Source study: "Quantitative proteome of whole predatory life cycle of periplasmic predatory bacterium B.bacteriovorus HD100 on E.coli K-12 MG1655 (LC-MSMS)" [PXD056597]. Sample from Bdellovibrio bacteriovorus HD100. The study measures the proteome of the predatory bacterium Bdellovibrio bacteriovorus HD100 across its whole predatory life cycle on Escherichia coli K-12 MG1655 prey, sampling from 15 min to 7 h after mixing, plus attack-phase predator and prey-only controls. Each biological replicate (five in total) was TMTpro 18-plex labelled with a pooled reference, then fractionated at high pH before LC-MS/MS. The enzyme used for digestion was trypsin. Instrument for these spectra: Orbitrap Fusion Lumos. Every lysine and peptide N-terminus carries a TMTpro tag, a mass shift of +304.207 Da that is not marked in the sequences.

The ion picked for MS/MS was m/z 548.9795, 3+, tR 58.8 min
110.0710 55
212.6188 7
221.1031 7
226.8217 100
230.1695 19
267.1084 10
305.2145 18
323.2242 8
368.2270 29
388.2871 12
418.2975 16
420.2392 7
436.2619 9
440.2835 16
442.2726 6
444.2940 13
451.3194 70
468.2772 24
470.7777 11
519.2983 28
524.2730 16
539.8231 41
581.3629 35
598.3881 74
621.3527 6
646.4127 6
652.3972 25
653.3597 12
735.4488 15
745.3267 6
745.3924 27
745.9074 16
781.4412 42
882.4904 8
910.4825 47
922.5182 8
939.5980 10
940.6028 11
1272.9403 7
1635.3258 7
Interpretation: YLAEEHFK, very strong
Modified residues: only the fixed ones; Chemical formula: C65[13C]14H119N13[15N]4O20; Explained intensity: 55%; Taxon: Bdellovibrio bacteriovorus; Residues the ladder does not order: none
Peak annotations:
110.0710 55 imm. H
212.6188 7 ?
221.1031 7 ?
226.8217 100 ?
230.1695 19 ?
267.1084 10 EH internal
305.2145 18 intact tag
323.2242 8 ?
368.2270 29 y3 2+
388.2871 12 ?
418.2975 16 ?
420.2392 7 ?
436.2619 9 ?
440.2835 16 a1
442.2726 6 ?
444.2940 13 ?
451.3194 70 y1
468.2772 24 b1
470.7777 11 ?
519.2983 28 ?
524.2730 16 b6 2+
539.8231 41 ?
581.3629 35 b2
598.3881 74 y2
621.3527 6 ?
646.4127 6 ?
652.3972 25 b3
653.3597 12 ?
735.4488 15 y3
745.3267 6 ?
745.3924 27 ?
745.9074 16 ?
781.4412 42 b4
882.4904 8 a5
910.4825 47 b5
922.5182 8 ?
939.5980 10 ?
940.6028 11 ?
1272.9403 7 ?
1635.3258 7 ?